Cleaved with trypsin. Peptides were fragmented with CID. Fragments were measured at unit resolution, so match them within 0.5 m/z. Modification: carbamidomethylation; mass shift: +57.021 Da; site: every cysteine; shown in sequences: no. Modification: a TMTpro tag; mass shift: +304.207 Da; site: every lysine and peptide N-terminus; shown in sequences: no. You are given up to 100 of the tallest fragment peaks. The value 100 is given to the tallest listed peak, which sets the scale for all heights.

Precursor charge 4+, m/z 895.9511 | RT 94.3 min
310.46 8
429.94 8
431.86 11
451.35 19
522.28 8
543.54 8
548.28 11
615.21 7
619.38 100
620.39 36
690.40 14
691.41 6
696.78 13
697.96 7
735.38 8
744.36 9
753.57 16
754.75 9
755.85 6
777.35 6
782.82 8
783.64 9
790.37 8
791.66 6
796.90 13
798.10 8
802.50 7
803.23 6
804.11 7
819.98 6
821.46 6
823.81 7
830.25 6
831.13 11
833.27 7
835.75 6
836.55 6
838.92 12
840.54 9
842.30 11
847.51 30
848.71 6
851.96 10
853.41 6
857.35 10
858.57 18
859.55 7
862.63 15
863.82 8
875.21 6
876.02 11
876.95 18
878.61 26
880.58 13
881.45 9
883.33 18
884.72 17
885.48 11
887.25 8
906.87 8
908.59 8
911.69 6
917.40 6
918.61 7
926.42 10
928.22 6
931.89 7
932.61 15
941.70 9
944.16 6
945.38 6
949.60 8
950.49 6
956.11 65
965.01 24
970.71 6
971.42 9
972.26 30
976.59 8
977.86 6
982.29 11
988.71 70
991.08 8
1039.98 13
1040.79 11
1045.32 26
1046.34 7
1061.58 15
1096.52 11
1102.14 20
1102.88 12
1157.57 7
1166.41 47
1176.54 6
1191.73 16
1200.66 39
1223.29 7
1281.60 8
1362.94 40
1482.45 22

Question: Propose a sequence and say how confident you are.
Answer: LSVGEQPDVAHDPYEFLQS(+79.97)PEPAAPAK
How sure: very strong, 99%

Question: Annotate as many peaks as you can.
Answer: {"y6²⁺": 429.94, "y1": 451.35, "y2": 522.28, "y3": 619.38, "y3 M+1": 620.39, "y4": 690.40, "y4 M+1": 691.41, "b5": 790.37, "y6-H2O": 840.54, "y6": 858.57, "y6 M+1": 859.55, "b14²⁺": 906.87, "y14-H3PO4²⁺": 917.40, "b6": 918.61, "b15²⁺": 971.42, "b16²⁺": 1045.32, "y18²⁺": 1176.54, "y10-H3PO4": 1281.60}

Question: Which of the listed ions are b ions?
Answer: b5, b6, b14, b15 and b16.

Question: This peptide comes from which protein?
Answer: Bromodomain-containing protein 9 (Brd9, Q3UQU0), residues 569 to 595.

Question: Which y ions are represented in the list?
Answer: y1, y2, y3, y4, y6 and y18.